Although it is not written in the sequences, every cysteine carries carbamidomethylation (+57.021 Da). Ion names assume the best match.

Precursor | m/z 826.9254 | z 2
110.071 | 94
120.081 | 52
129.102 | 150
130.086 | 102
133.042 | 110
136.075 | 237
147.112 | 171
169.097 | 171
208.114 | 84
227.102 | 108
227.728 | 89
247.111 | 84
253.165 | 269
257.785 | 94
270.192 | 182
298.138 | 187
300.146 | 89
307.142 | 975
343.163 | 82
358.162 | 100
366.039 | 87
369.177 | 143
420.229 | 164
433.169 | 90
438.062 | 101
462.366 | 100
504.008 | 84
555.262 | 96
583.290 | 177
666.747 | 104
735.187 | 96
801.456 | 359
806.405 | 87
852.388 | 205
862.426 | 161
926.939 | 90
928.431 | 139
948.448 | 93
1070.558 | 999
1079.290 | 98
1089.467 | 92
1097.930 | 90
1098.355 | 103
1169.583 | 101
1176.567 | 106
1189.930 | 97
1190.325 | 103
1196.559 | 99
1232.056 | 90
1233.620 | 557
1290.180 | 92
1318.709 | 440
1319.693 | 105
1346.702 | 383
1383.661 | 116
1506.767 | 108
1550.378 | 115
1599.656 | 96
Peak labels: 147.112 is y1, 307.142 is y2, 420.229 is y3, 583.290 is y4, 852.388 is y7, 1383.661 is y12, 270.192 is b2, 801.456 is b7, 1070.558 is b10, 1233.620 is b11, 1346.702 is b12, 129.102 is y1-H2O, 130.086 is y1-NH3, 253.165 is b2-NH3, 1318.709 is a12, 433.169 is int PGDY, 120.081 is imm F, 133.042 is imm C(cam), 136.075 is imm Y
Possible peptides:
  LRPTVFSPGDYICK: highly likely, 90%
PTMs: only the fixed ones
Share of listed intensity explained: 59%
Cleavages seen: 6 of 13
Measured neutral mass: 1651.836 Da
Residues the ladder does not order: L1-R2, P3-S7, P8-D10

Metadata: Sample conditions: run type: standard. Ion dissociation was performed by HCD. Origin: chemical peptide synthesis.